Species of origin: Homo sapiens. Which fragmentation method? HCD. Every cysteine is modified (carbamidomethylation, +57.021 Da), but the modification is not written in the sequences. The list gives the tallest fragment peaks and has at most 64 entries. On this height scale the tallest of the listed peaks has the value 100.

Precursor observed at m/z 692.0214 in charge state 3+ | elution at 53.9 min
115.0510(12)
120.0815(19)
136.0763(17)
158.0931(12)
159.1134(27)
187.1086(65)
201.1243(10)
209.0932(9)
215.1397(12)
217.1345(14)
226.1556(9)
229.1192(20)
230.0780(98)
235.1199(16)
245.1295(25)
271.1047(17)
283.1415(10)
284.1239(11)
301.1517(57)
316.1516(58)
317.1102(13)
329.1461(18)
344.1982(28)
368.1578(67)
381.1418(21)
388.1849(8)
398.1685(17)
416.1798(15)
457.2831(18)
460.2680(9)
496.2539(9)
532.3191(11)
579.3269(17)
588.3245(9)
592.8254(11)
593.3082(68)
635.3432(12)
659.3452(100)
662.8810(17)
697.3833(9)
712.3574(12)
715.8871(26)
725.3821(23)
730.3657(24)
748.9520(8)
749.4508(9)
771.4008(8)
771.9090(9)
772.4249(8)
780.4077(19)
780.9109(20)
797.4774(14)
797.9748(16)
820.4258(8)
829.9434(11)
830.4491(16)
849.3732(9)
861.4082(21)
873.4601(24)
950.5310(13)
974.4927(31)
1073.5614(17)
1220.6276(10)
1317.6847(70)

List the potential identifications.
  GGDVSVELPFVLMHPKPHD	0.99

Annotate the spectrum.
659.3452: y11++, 230.0780: b3, 1317.6847: y11, 593.3082: y5, 368.1578: y3, 187.1086: int VS, 316.1516: int SVE, 301.1517: a4, 974.4927: y8, 344.1982: int PFV, 159.1134: int VS-CO, 715.8871: y12++, 245.1295: int PF, 873.4601: y15++, 730.3657: y6, 725.3821: int PFVLMH, 861.4082: y7, 229.1192: int VE, 780.9109: y13++ M+1, 780.4077: y13++, 120.0815: imm(F), 329.1461: b4, 457.2831: int LPFV, 398.1685: b5-H2O, 271.1047: y2, 1073.5614: y9, 830.4491: y14++ M+1, 235.1199: int HP, 416.1798: b5, 217.1345: int PF-CO, 712.3574: y6-H2O, 115.0510: b2, 829.9434: y14++, 1220.6276: y10, 201.1243: int VE-CO, 226.1556: int PK, 496.2539: y4, 771.9090: y13-H2O++ M+1, 460.2680: int HPKP, 588.3245: int PFVLM, 388.1849: a5, 771.4008: y13-H2O++

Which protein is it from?
Beta-arrestin-2 (ARRB2, P32121), residues 333 to 351.

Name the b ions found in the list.
b2, b3, b4 and b5.

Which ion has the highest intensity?
Peak at m/z 659.3452, assigned y11++: the last 11 residues (PFVLMHPKPHD), charge 2+.